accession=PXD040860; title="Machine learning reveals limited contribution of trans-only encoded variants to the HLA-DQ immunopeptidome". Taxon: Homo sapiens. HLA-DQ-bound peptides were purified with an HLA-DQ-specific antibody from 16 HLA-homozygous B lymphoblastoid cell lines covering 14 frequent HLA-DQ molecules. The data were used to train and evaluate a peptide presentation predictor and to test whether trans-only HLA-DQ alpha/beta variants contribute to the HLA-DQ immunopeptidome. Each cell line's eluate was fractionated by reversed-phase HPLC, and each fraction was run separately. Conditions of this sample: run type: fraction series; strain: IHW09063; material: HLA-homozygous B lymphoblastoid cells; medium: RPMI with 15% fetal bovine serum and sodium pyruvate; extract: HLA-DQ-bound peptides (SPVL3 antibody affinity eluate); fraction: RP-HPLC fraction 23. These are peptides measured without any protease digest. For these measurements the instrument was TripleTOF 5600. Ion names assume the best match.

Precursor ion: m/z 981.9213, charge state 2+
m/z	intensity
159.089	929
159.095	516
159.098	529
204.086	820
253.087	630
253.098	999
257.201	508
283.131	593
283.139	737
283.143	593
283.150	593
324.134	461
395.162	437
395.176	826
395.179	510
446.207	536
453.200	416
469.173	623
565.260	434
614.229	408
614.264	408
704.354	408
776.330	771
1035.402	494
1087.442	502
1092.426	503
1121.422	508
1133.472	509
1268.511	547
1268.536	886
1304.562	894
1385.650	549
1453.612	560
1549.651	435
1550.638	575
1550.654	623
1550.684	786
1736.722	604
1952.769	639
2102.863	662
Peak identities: {"y5": 614.229, "y10": 1268.511, "y12": 1453.612, "y13": 1550.638, "y14": 1736.722, "b9": 1133.472, "y9-H2O": 1087.442, "b3-H2O": 395.176, "PGQ internal": 283.139, "PGQY internal": 446.207, "SEDH internal": 469.173, "imm. W": 159.089}
Suggested sequence: EPWPGQYQFSEDHDVE
Posterior probability: 0.90
Close rivals: none found
Theoretical neutral mass: 1961.8068 Da
Error: +10.8 ppm
Backbone bonds with an ion: 6 of 15
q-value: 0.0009
Protein match: Beta-galactosidase (GLB1, P16278)
Location: 90-105
Observed mass: 1961.828 Da
Stretches of unproven order: E1-P2, G5-Q6, Y7-F9, S10-E11, D12-E16